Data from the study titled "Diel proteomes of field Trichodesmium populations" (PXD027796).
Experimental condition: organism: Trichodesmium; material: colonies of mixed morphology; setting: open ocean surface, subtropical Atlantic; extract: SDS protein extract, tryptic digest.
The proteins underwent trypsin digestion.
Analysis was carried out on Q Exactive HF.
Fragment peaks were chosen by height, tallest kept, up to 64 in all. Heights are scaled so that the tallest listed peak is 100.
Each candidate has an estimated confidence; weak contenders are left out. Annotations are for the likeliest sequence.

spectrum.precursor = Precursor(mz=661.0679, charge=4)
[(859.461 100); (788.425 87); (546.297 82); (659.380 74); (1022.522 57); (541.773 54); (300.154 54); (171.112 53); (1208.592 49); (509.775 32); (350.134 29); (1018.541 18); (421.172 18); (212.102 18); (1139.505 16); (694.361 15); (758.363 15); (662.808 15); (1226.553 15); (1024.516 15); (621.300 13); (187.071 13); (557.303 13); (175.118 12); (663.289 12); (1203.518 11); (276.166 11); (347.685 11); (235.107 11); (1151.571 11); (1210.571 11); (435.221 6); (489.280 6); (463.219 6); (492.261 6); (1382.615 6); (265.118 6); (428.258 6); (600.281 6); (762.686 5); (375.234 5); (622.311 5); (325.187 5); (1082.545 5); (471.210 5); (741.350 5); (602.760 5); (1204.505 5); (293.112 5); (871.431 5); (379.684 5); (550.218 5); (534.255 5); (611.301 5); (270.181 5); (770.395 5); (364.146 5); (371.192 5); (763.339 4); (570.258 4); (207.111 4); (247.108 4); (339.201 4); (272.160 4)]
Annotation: 1022.522 b10-H2O; 541.773 y9^2+; 300.154 EAV internal; 171.112 b2; 509.775 y9-CH4SO^2+; 1018.541 y9-CH4SO; 694.361 y6-CH4SO; 758.363 y6; 621.300 y5; 557.303 y5-CH4SO; 175.118 y1; 347.685 y6-CH4SO^2+; 492.261 y4; 428.258 y4-CH4SO; 325.187 PNL internal; 1082.545 y9; 871.431 y7; 379.684 y6^2+; 270.181 b3; 339.201 b4-H2O
Possible sequences:
  LGVSPM[Oxidation]RPEGQEFDPNLHEAVM[Oxidation]R: 90%
Chemical formula: C112H177N33O37S2 | Calculated mass: 2640.2425 Da | Error: +0.0 ppm | Share of listed intensity explained: 35% | Cleavages seen: 8 of 22 | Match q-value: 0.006 | Residues whose order the peaks leave open: L1-G2, S4-D14, P15-N16, A20-M22